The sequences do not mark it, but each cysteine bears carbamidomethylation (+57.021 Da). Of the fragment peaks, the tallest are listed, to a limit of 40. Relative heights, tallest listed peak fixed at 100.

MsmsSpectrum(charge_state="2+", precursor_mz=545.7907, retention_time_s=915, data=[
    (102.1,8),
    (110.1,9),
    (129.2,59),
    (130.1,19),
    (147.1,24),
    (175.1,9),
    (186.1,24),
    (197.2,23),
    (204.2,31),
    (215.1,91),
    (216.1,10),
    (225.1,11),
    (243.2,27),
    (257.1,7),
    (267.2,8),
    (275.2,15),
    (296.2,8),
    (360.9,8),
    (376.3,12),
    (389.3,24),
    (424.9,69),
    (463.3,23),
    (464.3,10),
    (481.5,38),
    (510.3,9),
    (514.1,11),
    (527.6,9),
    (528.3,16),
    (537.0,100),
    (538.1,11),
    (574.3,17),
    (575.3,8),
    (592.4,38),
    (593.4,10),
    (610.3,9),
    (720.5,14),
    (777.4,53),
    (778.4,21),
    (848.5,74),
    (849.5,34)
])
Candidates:
#1 ELAGKESTAGK | 0.99
Precursor mass error: +0.2 ppm | Bond coverage: 10 of 10 | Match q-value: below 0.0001 | Source protein: Junctional sarcoplasmic reticulum protein 1 (Jsrp1, Q3MI48) | Position in protein: 73-83 | Neutral mass: 1089.567 Da | Residues the ladder does not order: none
Marked peaks: 147.1 is y1; 204.2 is y2; 275.2 is y3; 376.3 is y4; 463.3 is y5; 592.4 is y6; 720.5 is y7; 360.9 is y7++; 777.4 is y8; 389.3 is y8++; 848.5 is y9; 424.9 is y9++; 481.5 is y10++; 243.2 is b2; 129.2 is y1-H2O; 186.1 is y2-H2O; 257.1 is y3-H2O; 574.3 is y6-H2O; 225.1 is b2-H2O; 296.2 is b3-H2O; 102.1 is a1; 215.1 is a2; 537.0 is p-H2O++; 464.3 is y5 iso1; 593.4 is y6 iso1; 778.4 is y8 iso1; 849.5 is y9 iso1

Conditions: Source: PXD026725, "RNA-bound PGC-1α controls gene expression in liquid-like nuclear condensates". Sample from Mus musculus. Proteins were cut into peptides with trypsin. MS2 resolution: low (0.5 m/z tolerance).